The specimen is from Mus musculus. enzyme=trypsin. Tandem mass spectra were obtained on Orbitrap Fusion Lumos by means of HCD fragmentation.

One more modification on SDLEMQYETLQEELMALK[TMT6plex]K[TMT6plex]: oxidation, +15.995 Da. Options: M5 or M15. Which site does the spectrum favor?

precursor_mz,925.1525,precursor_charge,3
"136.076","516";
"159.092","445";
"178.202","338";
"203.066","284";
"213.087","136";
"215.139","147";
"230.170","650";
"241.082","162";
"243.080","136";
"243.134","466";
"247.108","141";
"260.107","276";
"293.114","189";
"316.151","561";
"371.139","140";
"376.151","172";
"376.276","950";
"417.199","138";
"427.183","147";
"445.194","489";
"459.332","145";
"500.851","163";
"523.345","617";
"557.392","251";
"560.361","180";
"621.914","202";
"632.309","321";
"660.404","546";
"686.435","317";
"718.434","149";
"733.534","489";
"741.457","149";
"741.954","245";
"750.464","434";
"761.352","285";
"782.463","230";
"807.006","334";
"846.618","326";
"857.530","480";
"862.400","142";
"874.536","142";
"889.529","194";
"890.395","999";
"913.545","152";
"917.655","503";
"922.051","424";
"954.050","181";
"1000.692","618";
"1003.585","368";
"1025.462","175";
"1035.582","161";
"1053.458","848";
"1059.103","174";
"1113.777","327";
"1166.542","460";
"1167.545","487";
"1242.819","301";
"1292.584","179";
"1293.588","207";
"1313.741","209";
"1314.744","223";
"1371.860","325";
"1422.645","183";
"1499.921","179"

For y9++ at 782.463, y11++ at 889.529 and y12++ at 954.050, M15 gives a match and placement on M5 gives none. M15 is the modified position, so the peptide reads SDLEMQYETLQEELM[Oxidation]ALK[TMT6plex]K[TMT6plex].

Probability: 0.99
Fragment matches: 136.08 Imm-Y, 203.07 b2, 230.17 intact tag, 316.15 b3, 376.28 y1, 417.20 a4, 427.18 b4-H2O, 445.19 b4, 459.33 y4++, 686.44 y8-CH4SO++, 718.43 y8++, 733.53 y2, 750.46 y9-CH4SO++, 782.46 y9++, 846.62 y3, 857.53 y11-CH4SO++, 889.53 y11++, 917.66 y4, 922.05 y12-CH4SO++, 954.05 y12++, 1000.69 y5-CH4SO, 1003.59 y13-CH4SO++, 1035.58 y13++, 1113.78 y6-CH4SO, 1242.82 y7-CH4SO, 1371.86 y8-CH4SO, 1499.92 y9-CH4SO